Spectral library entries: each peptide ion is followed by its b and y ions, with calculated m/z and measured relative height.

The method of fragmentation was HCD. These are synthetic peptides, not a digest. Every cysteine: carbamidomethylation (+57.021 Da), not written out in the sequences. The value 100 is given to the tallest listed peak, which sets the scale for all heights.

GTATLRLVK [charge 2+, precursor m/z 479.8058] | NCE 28
147.1128 : 81% y1 / 159.0764 : 43% b2 / 230.1135 : 3% b3 / 246.1812 : 15% y2 / 300.6768 : 6% b6++
314.7289 : 1% y5++ / 331.1612 : 10% b4 / 357.2189 : 9% b7++ / 359.2653 : 6% y3 / 365.2527 : 20% y6++
400.7713 : 72% y7++ / 406.7531 : 4% b8++ / 451.2951 : 38% y8++ / 515.3664 : 21% y4 / 600.3464 : 18% b6
628.4504 : 43% y5 / 713.4304 : 41% b7 / 729.4981 : 82% y6 / 800.5353 : 100% y7 / 812.4988 : 83% b8

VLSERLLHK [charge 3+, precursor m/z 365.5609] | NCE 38
147.1128 : 100% y1 / 213.1598 : 13% b2 / 284.1717 : 56% y2 / 441.7614 : 17% y7++ / 795.4835 : 15% y6
882.5156 : 44% y7

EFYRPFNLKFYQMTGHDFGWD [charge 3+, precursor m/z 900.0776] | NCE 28
134.0448 : 8% y1 / 277.1183 : 21% b2 / 320.1241 : 51% y2 / 377.1456 : 14% y3 / 524.2140 : 13% y4
534.2691 : 12% b8++ / 596.2827 : 52% b4 / 598.3166 : 9% b9++ / 671.8508 : 68% b10++ / 753.3824 : 25% b11++
776.2998 : 15% y6 / 833.3213 : 31% y7 / 840.4039 : 15% b6 / 882.9319 : 10% b13++ / 934.3690 : 24% y8
954.4468 : 58% b7 / 961.9666 : 9% b15++ / 1030.4960 : 21% b16++ / 1065.4094 : 20% y9 / 1067.5309 : 100% b8
1088.0095 : 16% b17++ / 1190.0544 : 20% b19++ / 1195.6259 : 34% b9 / 1211.5574 : 10% y19++ / 1356.5314 : 16% y11
1503.5997 : 16% y12

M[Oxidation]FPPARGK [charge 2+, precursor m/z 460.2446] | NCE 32
147.1128 : 30% y1 / 216.1399 : 2% y4++ / 295.1111 : 15% b2 / 313.1927 : 36% y6++ / 386.7269 : 2% y7++
528.3253 : 18% y5 / 625.3780 : 100% y6 / 772.4464 : 5% y7

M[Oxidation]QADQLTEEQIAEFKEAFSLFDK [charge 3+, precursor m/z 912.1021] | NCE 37
147.1128 : 68% y1 / 262.1397 : 98% y2 / 276.1013 : 100% b2 / 347.1384 : 71% b3 / 409.2082 : 83% y3
462.1653 : 34% b4 / 522.2922 : 33% y4 / 590.2239 : 14% b5 / 609.3243 : 54% y5 / 703.3079 : 17% b6
756.3926 : 39% y6 / 804.3557 : 11% b7 / 827.4298 : 42% y7 / 956.4724 : 45% y8 / 1084.5674 : 35% y9
1231.6357 : 42% y10 / 1360.6783 : 21% y11 / 1431.7155 : 50% y12 / 1544.7996 : 18% y13